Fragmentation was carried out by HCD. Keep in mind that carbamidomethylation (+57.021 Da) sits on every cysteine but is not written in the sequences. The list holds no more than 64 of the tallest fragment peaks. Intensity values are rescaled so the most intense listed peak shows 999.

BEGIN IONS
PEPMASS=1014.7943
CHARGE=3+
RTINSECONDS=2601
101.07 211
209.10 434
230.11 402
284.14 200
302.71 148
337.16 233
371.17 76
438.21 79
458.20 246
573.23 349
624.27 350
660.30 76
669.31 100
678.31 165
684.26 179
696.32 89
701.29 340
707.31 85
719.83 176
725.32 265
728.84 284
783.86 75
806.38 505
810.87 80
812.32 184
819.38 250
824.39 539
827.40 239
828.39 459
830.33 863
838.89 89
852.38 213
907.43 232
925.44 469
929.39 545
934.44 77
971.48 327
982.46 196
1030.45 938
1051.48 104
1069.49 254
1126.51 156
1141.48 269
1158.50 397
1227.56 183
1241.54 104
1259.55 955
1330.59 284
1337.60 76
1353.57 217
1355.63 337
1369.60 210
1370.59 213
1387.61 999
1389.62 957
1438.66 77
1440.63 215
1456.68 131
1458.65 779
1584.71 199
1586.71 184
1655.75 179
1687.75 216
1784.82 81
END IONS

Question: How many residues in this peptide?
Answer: It has 30 residues.

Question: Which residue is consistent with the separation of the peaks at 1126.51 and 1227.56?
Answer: The gap comes to 101.05. The residue that fits is threonine (T), residue mass 101.05.

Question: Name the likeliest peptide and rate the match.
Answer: AHQTGETVTGSGTQTQAGATQTVEQDSSHQ
Certainty: 99%

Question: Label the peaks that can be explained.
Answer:
  101.07 imm(Q)
  209.10 b2
  230.11 internal-QT
  284.14 y2
  337.16 b3
  371.17 y3
  438.21 b4
  458.20 y4
  573.23 y5
  624.27 b6
  669.31 b14-H2O++
  678.31 b14++
  684.26 y6-NH3
  701.29 y6
  707.31 b7-H2O
  719.83 b15-H2O++
  725.32 b7
  728.84 b15++
  783.86 b16-H2O++
  806.38 b8-H2O
  812.32 y7-H2O
  819.38 b17-H2O++
  824.39 b8
  828.39 b17++
  830.33 y7
  907.43 b9-H2O
  925.44 b9
  929.39 y8
  982.46 b10
  1030.45 y9
  1051.48 b11-H2O
  1069.49 b11
  1126.51 b12
  1141.48 y10-NH3
  1158.50 y10
  1227.56 b13
  1241.54 y11-H2O
  1259.55 y11
  1330.59 y12
  1337.60 b14-H2O
  1355.63 b14
  1369.60 y13-H2O
  1370.59 y13-NH3
  1387.61 y13
  1438.66 b15-H2O
  1440.63 y14-H2O
  1456.68 b15
  1458.65 y14
  1586.71 y15
  1655.75 b17
  1687.75 y16